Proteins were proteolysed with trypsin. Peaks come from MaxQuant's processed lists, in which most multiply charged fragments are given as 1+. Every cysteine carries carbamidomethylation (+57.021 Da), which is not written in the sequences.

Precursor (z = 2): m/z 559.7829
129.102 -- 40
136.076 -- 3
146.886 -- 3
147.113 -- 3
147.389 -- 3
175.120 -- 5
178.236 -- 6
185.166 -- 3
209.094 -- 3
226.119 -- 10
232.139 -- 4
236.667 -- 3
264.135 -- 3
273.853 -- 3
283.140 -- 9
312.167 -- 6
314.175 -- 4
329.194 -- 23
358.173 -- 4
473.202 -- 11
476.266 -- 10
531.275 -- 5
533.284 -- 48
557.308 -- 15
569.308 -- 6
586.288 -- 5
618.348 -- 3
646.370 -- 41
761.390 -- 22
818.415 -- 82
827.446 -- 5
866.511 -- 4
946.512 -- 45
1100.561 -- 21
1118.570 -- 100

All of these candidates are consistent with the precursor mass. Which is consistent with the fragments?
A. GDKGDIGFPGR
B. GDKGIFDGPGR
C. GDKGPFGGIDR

Candidate A: GDKGDIGFPGR.

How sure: 0.99
Labelled peaks: 175.120 = y1 | 232.139 = y2 | 283.140 = b3-H2O | 312.167 = y3-NH3 | 329.194 = y3 | 358.173 = b4 | 473.202 = b5 | 476.266 = y4 | 531.275 = y10^2 | 533.284 = y5 | 586.288 = b6 | 646.370 = y6 | 761.390 = y7 | 818.415 = y8 | 946.512 = y9